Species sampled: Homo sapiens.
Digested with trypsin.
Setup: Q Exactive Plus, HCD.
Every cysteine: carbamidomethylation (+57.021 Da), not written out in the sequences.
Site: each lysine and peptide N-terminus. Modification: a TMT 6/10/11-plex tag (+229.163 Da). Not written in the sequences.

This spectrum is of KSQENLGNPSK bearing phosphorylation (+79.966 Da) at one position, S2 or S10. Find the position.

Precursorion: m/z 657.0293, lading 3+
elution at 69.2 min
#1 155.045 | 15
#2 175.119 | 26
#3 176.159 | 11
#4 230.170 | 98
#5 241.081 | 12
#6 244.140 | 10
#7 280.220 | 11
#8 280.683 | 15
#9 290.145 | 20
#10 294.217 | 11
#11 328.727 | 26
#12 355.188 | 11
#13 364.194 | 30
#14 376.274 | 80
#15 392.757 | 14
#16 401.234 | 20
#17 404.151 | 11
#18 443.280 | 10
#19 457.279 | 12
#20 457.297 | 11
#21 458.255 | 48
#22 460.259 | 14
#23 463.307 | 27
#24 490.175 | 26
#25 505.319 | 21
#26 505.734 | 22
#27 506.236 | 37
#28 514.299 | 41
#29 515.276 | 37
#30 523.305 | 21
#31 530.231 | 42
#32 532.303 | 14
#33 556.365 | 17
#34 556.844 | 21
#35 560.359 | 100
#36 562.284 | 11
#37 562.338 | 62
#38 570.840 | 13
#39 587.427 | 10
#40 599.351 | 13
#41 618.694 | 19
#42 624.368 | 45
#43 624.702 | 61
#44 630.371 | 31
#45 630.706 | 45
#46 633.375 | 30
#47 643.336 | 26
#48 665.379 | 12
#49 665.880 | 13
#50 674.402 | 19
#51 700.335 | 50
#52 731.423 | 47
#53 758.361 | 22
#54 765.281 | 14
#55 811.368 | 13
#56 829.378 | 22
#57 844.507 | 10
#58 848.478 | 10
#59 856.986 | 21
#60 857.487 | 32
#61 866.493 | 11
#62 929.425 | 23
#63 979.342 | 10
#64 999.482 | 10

Position of the modification: S2. Written out: KS(+79.97)QENLGNPSK. A modification at S2 accounts for y2 at 463.307, y3 at 560.359 and y5 at 731.423, whereas one at S10 does not.

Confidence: high
Fragment ions: 376.274 (y1), 463.307 (y2), 560.359 (y3), 280.683 (y3++), 674.402 (y4), 731.423 (y5), 844.507 (y6), 587.427 (b1), 294.217 (b1++), 328.727 (b2-H3PO4++), 392.757 (b3-H3PO4++), 457.279 (b4-H3PO4++), 514.299 (b5-H3PO4++), 570.840 (b6-H3PO4++), 599.351 (b7-H3PO4++), 624.368 (p-H3PO4+++), 230.170 (tag ion), 624.702 (p-H3PO4+++ 13C)